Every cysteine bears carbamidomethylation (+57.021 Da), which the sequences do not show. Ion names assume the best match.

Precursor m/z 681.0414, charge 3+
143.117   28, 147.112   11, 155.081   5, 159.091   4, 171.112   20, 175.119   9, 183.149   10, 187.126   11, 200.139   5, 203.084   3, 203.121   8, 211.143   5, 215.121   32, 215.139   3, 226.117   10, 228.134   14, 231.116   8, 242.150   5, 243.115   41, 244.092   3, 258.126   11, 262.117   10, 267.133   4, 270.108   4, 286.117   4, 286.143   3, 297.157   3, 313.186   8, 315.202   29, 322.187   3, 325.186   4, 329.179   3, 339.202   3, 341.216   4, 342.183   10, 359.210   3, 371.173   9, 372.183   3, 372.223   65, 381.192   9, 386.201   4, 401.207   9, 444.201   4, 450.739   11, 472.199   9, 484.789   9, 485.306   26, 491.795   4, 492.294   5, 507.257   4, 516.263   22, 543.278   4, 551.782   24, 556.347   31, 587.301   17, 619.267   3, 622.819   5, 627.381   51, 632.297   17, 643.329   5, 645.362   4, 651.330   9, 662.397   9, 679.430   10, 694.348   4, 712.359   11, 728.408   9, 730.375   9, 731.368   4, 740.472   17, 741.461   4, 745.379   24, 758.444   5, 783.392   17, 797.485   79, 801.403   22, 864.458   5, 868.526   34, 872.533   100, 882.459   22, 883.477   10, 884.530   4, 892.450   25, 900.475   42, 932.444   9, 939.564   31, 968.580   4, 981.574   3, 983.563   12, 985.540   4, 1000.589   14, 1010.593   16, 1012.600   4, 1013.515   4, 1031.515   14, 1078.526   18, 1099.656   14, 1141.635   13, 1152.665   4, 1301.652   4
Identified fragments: 147.112 (y1+ +K), 315.202 (y3+ +PA), 372.223 (y4+ +G), 485.306 (y5+ +I), 556.347 (y6+ +A), 627.381 (y7+ +A), 740.472 (y8+ +I), 797.485 (y9+ +G), 868.526 (y10+ +A), 939.564 (y11+ +A), 1010.593 (y12+ +A), 1141.635 (y13+ +M), 985.540 (y23++), 171.112 (b2+ +AV), 228.134 (b3+ +G), 329.179 (b4+ +T), 386.201 (b5+ +G), 730.375 (b9+), 801.403 (b10+ +A), 900.475 (b11+ +V), 1031.515 (b12+ +M), 1301.652 (b16+), 712.359 (b9-H2O+), 783.392 (b10-H2O+), 882.459 (b11-H2O+), 1013.515 (b12-H2O+), 143.117 (a2+), 200.139 (a3+), 155.081 (int(GP)), 203.084 (int(MA)), 203.121 (int(VM-CO)), 226.117 (int(GPA)), 231.116 (int(VM)), 242.150 (int(AAV)), 313.186 (int(AAGI)), 339.202 (int(AIGP))
First choice: AVGTGATTAAVMAAAGIAAIGPAK (99%)
Elemental formula: C88H153N25O28S
Protein: Microtubule-associated protein 1B (MAP1B, P46821)
Protein positions: 798-821
Measured neutral mass: 2040.102 Da

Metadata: Species sampled: Homo sapiens. The sample: strain: K562; treatment: none (nuclear proteome); extract: nuclear extract, FASP digest; method: label-free, SAX fractionation; fraction: SAX pH 8. Ion dissociation was performed by HCD.